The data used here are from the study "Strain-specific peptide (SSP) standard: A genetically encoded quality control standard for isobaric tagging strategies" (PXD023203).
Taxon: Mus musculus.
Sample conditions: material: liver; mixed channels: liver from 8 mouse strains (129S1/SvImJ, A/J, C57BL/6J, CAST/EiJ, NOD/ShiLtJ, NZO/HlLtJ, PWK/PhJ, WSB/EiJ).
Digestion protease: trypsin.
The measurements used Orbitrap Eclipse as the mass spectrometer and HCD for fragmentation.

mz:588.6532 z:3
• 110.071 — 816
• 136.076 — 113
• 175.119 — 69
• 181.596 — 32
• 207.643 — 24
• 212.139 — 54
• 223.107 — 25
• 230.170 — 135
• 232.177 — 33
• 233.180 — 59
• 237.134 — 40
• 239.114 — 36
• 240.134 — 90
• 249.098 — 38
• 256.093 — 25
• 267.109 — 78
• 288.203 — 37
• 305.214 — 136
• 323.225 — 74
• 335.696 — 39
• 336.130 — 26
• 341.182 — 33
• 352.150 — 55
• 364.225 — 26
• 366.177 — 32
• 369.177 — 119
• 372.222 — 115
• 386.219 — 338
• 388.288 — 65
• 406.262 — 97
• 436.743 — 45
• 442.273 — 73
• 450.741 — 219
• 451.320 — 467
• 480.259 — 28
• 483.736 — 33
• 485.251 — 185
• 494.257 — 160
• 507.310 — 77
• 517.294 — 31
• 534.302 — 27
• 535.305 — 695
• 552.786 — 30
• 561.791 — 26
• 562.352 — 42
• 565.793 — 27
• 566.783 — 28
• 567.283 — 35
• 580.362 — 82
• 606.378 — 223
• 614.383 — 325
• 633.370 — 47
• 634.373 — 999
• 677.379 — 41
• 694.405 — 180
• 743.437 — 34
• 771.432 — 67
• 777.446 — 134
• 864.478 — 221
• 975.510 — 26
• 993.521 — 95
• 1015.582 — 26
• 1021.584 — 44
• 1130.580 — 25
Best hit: [TMTpro]-TEVHESYYK[TMTpro]
Est. probability: 99%
Modified residues: a TMTpro tag on the N-terminus and a TMTpro tag on K9
Elemental formula: C68[13C]14H124N14[15N]4O24
Calculated mass: 1762.9387 Da
Precursor mass error: -0.5 ppm
Matched intensity: 76%
Bond coverage: 8 of 8
Neutral mass: 1762.938 Da
Residues whose order the peaks leave open: none
Assignments:
110.071,imm. H
136.076,imm. Y
237.134,int. VH
239.114,int. HE-CO
249.098,int. HE-H2O
267.109,int. HE
305.214,cleaved tag
366.177,int. EVH
386.219,b(4)^2
406.262,b(1)
450.741,b(5)^2
451.320,y(1)
485.251,b(6)-H2O^2
494.257,b(6)^2
507.310,a(2)
517.294,b(2)-H2O
535.305,b(2)
565.793,y(6)^2
566.783,b(7)-H2O^2
567.283,b(7)-H2O^2+i
606.378,a(3)
614.383,y(2)
634.373,b(3)
743.437,a(4)
771.432,b(4)
777.446,y(3)
864.478,y(4)
975.510,y(5)-H2O
993.521,y(5)
1130.580,y(6)